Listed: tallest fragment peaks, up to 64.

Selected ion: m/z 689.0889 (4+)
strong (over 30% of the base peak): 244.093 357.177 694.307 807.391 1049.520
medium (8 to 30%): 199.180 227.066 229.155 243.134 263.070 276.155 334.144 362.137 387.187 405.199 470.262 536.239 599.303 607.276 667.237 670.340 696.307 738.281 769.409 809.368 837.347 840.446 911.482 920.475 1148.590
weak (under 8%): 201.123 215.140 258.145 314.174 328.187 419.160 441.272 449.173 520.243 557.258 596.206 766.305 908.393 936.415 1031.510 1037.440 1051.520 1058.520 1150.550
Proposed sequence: DQIIEAVSAMSVM(ox)DVVELISAMEEK (0.75); alternatively DQIIEAVSAM(ox)SVMDVVELISAMEEK (0.25)
Observed mass: 2752.326 Da
Peak labels (first sequence): int. IS at 201.12 | int. IE-CO at 215.14 | b2-NH3 at 227.07 | int. IE at 243.13 | b2 at 244.09 | y2-H2O at 258.15 | int. M(ox)D at 263.07 | y2 at 276.16 | int. IEA at 314.17 | int. VVE at 328.19 | int. SVM(ox) at 334.14 | b3 at 357.18 | int. VM(ox)D at 362.14 | y3-H2O at 387.19 | y3 at 405.20 | int. SAME at 419.16 | int. VVEL at 441.27 | int. SVM(ox)D at 449.17 | b4 at 470.26 | y4 at 536.24 | b5 at 599.30 | y5 at 607.28 | b6 at 670.34 | y6 at 694.31 | b7 at 769.41 | y7 at 807.39 | y8 at 920.48 | y9-H2O at 1031.51 | y9 at 1049.52 | b10 at 1058.52 | y10 at 1148.59

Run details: Digestion: trypsin. Analysis was carried out on Q Exactive.